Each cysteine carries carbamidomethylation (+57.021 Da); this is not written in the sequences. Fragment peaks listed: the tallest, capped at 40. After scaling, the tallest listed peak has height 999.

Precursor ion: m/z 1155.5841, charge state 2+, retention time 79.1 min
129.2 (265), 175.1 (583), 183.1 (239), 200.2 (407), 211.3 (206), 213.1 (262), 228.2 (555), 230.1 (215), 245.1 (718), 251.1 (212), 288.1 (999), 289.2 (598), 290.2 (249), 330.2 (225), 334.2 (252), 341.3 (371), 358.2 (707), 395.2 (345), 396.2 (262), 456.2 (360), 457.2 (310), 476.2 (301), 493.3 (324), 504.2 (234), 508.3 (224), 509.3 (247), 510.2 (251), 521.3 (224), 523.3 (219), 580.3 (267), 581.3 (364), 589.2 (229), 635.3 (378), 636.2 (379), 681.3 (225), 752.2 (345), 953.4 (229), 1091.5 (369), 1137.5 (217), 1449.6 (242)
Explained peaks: {"175.1": "y1", "395.2": "y3", "523.3": "y4", "636.2": "y5", "1449.6": "y14", "1091.5": "y20^2", "228.2": "b2", "341.3": "b3", "211.3": "b2-NH3", "681.3": "b6-NH3", "200.2": "a2"}
Interpretation: QVLPM[Oxidation]LYGPEGSASEVLQGYR (confidence 90%)
Chemical formula: C102H160N26O33S; Calculated mass: 2309.1362 Da; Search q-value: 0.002; Neutral mass: 2309.154 Da; Residues the ladder does not order: P4-Y7, G8-V16, G19-Y20

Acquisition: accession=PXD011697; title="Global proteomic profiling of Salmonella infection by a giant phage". The sample comes from Salmonella phage SPN3US. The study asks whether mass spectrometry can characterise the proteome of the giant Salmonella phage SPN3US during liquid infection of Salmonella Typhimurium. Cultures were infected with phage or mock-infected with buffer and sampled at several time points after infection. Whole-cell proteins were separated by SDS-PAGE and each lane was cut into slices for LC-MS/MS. Recorded for this sample: material: cells; medium: M9CA medium with glucose. enzyme=trypsin. The mass spectrometer used for acquisition was Orbitrap Fusion Lumos. Fragment m/z values are accurate only to about 0.5.